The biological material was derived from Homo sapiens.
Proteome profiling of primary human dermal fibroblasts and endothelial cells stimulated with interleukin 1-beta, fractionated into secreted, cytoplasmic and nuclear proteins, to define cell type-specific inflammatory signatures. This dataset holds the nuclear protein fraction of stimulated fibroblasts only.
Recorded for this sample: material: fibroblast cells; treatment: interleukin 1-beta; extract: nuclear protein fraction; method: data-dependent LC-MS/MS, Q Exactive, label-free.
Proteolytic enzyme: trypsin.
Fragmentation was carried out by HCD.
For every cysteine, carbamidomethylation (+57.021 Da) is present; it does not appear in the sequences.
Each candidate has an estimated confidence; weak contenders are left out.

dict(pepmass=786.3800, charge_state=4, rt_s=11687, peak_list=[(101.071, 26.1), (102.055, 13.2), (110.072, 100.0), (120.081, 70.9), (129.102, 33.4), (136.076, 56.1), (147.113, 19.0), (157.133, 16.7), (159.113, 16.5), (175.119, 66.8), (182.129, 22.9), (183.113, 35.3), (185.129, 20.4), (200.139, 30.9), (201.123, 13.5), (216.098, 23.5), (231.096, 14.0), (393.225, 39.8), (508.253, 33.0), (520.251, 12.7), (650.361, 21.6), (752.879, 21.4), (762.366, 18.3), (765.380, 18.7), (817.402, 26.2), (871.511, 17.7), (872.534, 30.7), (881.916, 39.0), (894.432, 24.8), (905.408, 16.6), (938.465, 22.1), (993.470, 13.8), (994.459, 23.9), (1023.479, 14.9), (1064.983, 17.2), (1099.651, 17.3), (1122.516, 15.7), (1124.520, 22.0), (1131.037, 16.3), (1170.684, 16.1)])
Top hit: QVTESSHLEQQLEEANAVRQELDDAFR
Confidence: highly likely
Mods: none
Calculated monoisotopic mass: 3141.4963 Da
Bonds covered: 9 of 26
Species: Homo sapiens
Peak annotations:
a1 101.071
E immonium 102.055
H immonium 110.072
F immonium 120.081
y1 175.119
internal VT-H2O 183.113
a2 200.139
internal VT 201.123
internal TE 231.096
y3 393.225
y4 508.253
y13 2+ 752.879
y14 2+ 817.402
y15 2+ 881.916
y16 2+ 938.465
y8 993.470
b10-NH3 1122.516
y19 2+ 1131.037